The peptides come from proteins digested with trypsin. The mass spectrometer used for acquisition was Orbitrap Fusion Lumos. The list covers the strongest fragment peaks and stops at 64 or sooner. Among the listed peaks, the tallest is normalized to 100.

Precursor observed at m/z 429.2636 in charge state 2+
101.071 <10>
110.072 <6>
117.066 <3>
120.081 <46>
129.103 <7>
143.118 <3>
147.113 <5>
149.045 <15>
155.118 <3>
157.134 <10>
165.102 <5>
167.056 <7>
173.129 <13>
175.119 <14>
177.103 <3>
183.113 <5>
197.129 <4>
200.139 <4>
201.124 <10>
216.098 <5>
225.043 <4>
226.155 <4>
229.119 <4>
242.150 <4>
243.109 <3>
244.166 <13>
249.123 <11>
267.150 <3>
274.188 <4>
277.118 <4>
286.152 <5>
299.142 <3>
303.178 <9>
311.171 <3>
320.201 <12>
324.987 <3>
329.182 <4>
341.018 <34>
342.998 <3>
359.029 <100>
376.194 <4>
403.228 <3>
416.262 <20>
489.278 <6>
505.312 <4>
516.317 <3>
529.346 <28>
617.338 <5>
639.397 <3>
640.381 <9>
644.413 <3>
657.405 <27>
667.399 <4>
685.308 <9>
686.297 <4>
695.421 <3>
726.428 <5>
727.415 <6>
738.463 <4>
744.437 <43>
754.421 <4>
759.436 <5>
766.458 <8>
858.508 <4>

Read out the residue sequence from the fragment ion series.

The precursor is at m/z 429.2636, its charge is 2+, and its neutral mass is 856.513 Da.

Take water plus a proton (19.018) as the start and read the y series from the C-terminus:
y1 175.119: +156.101 = R
y2 303.178: +128.059 = Q
y3 416.262: +113.084 = L/I
y4 529.346: +113.084 = L/I
y5 657.405: +128.059 = Q
y6 744.437: +87.032 = S
How far from the last y ion to MH+? 113.08 = L/I

b ladder as read from the N-terminus, with a proton (1.007) as the base:
b2 201.124: +200.117 = a gap, perhaps L/I + S, or T + V
b3 329.182: +128.058 = Q

The peptide assignment is LSQLLQR, for which the calculated mass is 856.513 Da. Caveat: nothing in these steps tells L from I.

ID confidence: 0.99
Peak annotations: 175.119: y(1); 303.178: y(2); 416.262: y(3); 529.346: y(4); 657.405: y(5); 744.437: y(6); 201.124: b(2); 329.182: b(3); 286.152: y(2)-NH3; 640.381: y(5)-NH3; 726.428: y(6)-H2O; 727.415: y(6)-NH3; 183.113: b(2)-H2O; 311.171: b(3)-H2O; 173.129: a(2); 101.071: immonium Q
Probable second peptide in the scan: AINQVDKLEVR, 3+, precursor 428.91. Ions: 274.188: y(2); 403.228: y(3); 516.317: y(4); 644.413: y(5); 759.436: y(6); 858.508: y(7)